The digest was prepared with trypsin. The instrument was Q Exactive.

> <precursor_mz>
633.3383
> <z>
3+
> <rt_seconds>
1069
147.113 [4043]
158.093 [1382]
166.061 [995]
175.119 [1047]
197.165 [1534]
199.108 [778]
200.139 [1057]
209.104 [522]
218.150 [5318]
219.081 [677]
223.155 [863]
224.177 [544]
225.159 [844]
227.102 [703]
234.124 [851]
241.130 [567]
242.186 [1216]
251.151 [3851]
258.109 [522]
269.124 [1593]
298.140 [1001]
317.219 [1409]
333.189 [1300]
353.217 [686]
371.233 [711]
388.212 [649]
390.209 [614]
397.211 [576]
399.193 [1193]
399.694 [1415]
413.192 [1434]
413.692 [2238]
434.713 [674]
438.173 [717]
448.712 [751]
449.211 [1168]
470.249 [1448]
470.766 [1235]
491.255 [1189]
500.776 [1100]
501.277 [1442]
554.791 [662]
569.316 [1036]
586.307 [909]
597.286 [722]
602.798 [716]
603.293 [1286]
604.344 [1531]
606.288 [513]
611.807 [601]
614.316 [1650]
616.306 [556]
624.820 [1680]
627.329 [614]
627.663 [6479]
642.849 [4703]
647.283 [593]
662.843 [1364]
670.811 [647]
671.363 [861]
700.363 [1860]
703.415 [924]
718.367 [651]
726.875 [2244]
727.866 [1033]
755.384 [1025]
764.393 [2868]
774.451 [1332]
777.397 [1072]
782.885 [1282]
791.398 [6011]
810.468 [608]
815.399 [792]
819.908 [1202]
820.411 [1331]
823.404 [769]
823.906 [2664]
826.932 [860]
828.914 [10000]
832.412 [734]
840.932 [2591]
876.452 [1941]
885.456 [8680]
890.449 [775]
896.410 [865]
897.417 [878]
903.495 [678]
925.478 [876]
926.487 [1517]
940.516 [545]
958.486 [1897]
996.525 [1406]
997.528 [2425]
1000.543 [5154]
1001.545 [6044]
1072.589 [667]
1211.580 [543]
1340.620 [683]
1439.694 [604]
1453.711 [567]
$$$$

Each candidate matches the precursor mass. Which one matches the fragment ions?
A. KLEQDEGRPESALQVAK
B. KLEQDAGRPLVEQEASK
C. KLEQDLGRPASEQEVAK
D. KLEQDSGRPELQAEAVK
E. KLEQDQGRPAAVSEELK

Pick C, KLEQDLGRPASEQEVAK. Matched b and y ion counts: 17 for A, 15 for B, 20 for C, 15 for D and 13 for E.

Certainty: 0.99
Peaks accounted for: 147.113 [y1] | 200.139 [y2-18] | 218.150 [y2] | 224.177 [b2-18] | 225.159 [b2-17] | 242.186 [b2] | 258.109 [int EQ] | 317.219 [y3] | 353.217 [b3-18] | 371.233 [b3] | 470.766 [b8^2] | 586.307 [y11^2] | 597.286 [b5-17] | 614.316 [b5] | 627.329 [p-18^3] | 627.663 [p-17^3] | 642.849 [y12^2] | 662.843 [b12^2] | 700.363 [y13^2] | 718.367 [b13-17^2] | 726.875 [b13^2] | 755.384 [y14-18^2] | 764.393 [y14^2] | 782.885 [b14-17^2] | 791.398 [b14^2] | 819.908 [y15-18^2] | 820.411 [y15-18^2 iso1] | 828.914 [y15^2] | 832.412 [b15-17^2] | 840.932 [b15^2] | 876.452 [b16^2] | 885.456 [y16^2] | 940.516 [b8] | 958.486 [y9]